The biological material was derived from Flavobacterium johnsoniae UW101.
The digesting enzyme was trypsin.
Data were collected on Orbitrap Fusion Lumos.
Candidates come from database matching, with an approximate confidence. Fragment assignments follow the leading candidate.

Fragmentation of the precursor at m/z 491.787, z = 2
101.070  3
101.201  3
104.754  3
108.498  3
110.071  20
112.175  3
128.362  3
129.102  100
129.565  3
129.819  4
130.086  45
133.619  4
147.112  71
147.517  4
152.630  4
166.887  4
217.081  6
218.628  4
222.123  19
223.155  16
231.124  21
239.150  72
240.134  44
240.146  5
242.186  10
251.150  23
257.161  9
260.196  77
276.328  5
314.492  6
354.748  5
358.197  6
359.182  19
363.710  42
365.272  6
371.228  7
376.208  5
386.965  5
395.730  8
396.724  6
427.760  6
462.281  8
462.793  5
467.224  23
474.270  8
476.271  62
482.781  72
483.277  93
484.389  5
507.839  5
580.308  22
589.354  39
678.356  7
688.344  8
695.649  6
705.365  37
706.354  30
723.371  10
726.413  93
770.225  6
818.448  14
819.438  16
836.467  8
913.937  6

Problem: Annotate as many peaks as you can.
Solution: y1 147.112 | y2 260.196 | y4 476.271 | y5 589.354 | y6 726.413 | y6^2 363.710 | y7^2 427.760 | b2 257.161 | b6 723.371 | b7 836.467 | y1-18 129.102 | y1-17 130.086 | y2-18 242.186 | y3-18 371.228 | b2-18 239.150 | b2-17 240.134 | b3-18 376.208 | b6-18 705.365 | b6-17 706.354 | b7-18 818.448 | b7-17 819.438 | a1 101.070 | p-18^2 482.781 | p-17^2 483.277 | internal SE 217.081 | internal HI-28 223.155 | internal HI 251.150 | internal HISE 467.224 | imm(H) 110.071

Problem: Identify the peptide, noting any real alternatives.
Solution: QKHISEIK
Posterior probability: 99%

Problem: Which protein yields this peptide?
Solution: histidine kinase (Fjoh_3461, A5FE88), residues 296 to 303.

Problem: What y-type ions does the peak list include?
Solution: y1, y2, y4, y5, y6 and y7.

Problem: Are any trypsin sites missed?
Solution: The sequence shows 1: after K2.

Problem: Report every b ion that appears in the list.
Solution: b2, b6 and b7.